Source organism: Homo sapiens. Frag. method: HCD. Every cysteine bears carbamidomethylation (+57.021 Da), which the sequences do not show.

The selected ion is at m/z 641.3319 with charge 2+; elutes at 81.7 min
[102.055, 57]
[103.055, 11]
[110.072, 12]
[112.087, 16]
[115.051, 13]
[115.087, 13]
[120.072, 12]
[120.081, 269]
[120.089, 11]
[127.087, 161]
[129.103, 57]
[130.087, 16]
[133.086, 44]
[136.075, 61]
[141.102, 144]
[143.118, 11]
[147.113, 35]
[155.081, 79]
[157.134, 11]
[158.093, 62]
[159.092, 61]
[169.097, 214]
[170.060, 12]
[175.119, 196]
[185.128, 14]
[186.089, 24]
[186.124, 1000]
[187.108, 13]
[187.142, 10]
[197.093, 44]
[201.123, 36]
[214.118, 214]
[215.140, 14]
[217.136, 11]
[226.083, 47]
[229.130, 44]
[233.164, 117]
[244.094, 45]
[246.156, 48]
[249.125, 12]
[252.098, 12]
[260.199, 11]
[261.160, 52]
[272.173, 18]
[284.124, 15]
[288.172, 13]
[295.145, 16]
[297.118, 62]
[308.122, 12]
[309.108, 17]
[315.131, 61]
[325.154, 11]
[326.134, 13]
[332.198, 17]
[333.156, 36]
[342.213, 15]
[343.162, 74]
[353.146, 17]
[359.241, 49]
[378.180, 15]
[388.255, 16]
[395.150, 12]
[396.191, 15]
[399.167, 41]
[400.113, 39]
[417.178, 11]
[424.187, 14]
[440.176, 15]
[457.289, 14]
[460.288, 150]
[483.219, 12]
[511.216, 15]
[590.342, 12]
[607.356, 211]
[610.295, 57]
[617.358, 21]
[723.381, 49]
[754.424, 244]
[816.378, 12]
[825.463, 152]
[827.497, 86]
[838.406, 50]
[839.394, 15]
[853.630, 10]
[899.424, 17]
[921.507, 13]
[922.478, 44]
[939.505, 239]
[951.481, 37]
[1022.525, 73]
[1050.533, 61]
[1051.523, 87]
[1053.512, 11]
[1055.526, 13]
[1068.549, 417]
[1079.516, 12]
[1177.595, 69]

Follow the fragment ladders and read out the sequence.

Precursor (2+) at m/z 641.3319: neutral mass 1280.649 Da.

y-ion series, C-terminus onward, starting at 19.018 (water plus a proton):
y1 175.119: +156.101 = R
y2 246.156: +71.037 = A
y3 359.241: +113.085 = L/I
y4 460.288: +101.047 = T
y5 607.356: +147.068 = F
y6 754.424: +147.068 = F
y7 825.463: +71.039 = A
y8 939.505: +114.042 = N
y9 1068.549: +129.044 = E
Difference between MH+ and the last y ion: 213.11 = a gap consistent with G + R, or N + V

b ladder, starting at 1.007 for a proton, read from the N-terminus:
b2 214.118: +213.111 = a gap consistent with G + R, or N + V
b3 343.162: +129.044 = E

Result: [213.111 Da]ENAFFTLAR, incomplete where a mass is shown. Each L may be isoleucine.

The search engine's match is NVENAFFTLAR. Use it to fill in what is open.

NV accounts for the 213.111 gap (calc. 213.111).
Total: 1280.651 Da calculated, 1280.649 Da from the precursor.

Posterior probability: 99%
Peak assignments: 102.055 immonium E | 112.087 immonium R-NH3 | 120.081 immonium F | 157.134 int LA-CO | 158.093 y1-NH3+ | 175.119 y1+ | 185.128 int LA | 186.089 int NA | 186.124 a2+ | 187.142 int TL-CO | 197.093 b2-NH3+ | 214.118 b2+ | 215.140 int TL | 226.083 int EN-H2O | 229.130 y2-NH3+ | 244.094 int EN | 246.156 y2+ | 249.125 int FT | 295.145 int FF | 297.118 int ENA-H2O | 315.131 int ENA | 325.154 b3-H2O+ | 326.134 b3-NH3+ | 333.156 int NAF | 342.213 y3-NH3+ | 343.162 b3+ | 359.241 y3+ | 378.180 int FFT-H2O | 396.191 int FFT | 440.176 b4-NH3+ | 460.288 y4+ | 511.216 b5-NH3+ | 607.356 y5+ | 754.424 y6+ | 825.463 y7+ | 922.478 y8-NH3+ | 939.505 y8+ | 1050.533 y9-H2O+ | 1051.523 y9-NH3+ | 1068.549 y9+